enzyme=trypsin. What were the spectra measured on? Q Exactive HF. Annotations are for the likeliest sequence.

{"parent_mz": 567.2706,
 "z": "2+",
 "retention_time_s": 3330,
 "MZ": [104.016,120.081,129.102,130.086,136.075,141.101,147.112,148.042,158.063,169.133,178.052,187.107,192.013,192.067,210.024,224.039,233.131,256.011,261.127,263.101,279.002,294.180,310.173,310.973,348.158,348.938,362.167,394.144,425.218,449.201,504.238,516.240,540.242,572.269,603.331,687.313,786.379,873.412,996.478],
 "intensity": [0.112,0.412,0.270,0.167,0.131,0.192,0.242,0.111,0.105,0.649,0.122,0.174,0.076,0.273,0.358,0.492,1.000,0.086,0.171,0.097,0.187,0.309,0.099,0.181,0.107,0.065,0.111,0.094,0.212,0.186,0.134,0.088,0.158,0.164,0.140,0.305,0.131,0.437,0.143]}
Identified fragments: {"147.112": "y1", "294.180": "y2", "425.218": "y3", "540.242": "y4", "687.313": "y5", "786.379": "y6", "873.412": "y7", "261.127": "b2", "348.158": "b3", "129.102": "y1-H2O", "130.086": "y1-NH3", "233.131": "a2", "187.107": "SV internal", "263.101": "FD internal", "362.167": "VFD internal", "449.201": "SVFD internal", "120.081": "immonium F"}
Candidate sequences:
1) M(+15.99)ISVFDMFK, confident, 99%
Monoisotopic mass: 1132.5297 Da
Mass error: -2.7 ppm
Explained intensity: 53%
Cleavages seen: 7 of 8
Residues the ladder does not order: M1-I2